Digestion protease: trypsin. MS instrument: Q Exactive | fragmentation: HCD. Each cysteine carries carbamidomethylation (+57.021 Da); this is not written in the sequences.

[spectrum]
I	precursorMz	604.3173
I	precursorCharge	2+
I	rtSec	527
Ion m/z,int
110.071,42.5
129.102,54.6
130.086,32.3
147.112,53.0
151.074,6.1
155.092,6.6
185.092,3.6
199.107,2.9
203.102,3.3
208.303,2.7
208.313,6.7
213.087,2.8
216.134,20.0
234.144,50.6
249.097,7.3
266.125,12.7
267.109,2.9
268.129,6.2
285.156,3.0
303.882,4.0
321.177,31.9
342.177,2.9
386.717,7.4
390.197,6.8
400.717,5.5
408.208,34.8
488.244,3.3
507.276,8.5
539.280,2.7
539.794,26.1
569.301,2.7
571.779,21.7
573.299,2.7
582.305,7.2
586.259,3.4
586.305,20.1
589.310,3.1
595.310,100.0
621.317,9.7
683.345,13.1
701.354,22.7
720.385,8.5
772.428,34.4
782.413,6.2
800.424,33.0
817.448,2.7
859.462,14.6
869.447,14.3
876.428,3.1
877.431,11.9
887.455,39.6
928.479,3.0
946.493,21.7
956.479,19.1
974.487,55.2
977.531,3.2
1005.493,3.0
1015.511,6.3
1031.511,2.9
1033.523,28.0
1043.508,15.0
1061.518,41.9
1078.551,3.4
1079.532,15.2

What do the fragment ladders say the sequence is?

Precursor m/z 604.3173, charge 2+, neutral mass 1206.620 Da.

y ions in order from the C-terminus, measured from water plus a proton (19.018):
y1 147.112: +128.094 = K
y2 234.144: +87.032 = S
y3 321.177: +87.033 = S
y4 408.208: +87.031 = S
y5 507.276: +99.068 = V
y6 621.317: +114.041 = N
y7 720.385: +99.068 = V
y9 977.531: +257.146 = a gap consistent with E + K, or R + T
From the last y ion to the whole peptide (MH+): 230.10 = a gap consistent with E + T, or M + V

The b series is read from the N-terminus and starts from a proton (1.007):
b? 488.244: +487.237 = an open gap
b? 701.354: +213.110 = a gap consistent with G + R, or N + V
b? 800.424: +99.070 = V
b? 887.455: +87.031 = S
b? 974.487: +87.032 = S
b? 1061.518: +87.031 = S
Beyond the last b ion, up to the whole peptide (MH+, less water): 128.10 = K

Sequence with mass gaps: <230.10><257.146>VNVSSSK.

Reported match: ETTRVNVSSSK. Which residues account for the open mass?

ET accounts for the 230.10 gap (calc. 230.090).
TR accounts for the 257.146 gap (calc. 257.149).
Total: 1206.620 Da calculated, 1206.620 Da from the precursor.

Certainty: 99%
Fragment assignments:
595.310	precursor-H2O²⁺
974.487	b9
129.102	y1-H2O
147.112	y1
234.144	y2
1061.518	b10
887.455	b8
408.208	y4
772.428	a7
800.424	b7
130.086	y1-NH3
321.177	y3
1033.523	a10
539.794	y10²⁺
701.354	b6
946.493	a9
216.134	y2-H2O
956.479	b9-H2O
1043.508	b10-H2O
859.462	y8-NH3
869.447	b8-H2O
683.345	b6-H2O
621.317	y6
720.385	y7
507.276	y5
390.197	y4-H2O
782.413	b7-H2O
400.717	b7²⁺
203.102	a2
488.244	b4
977.531	y9
285.156	b5-H2O²⁺
342.177	b6-H2O²⁺
213.087	b2-H2O
569.301	b5-H2O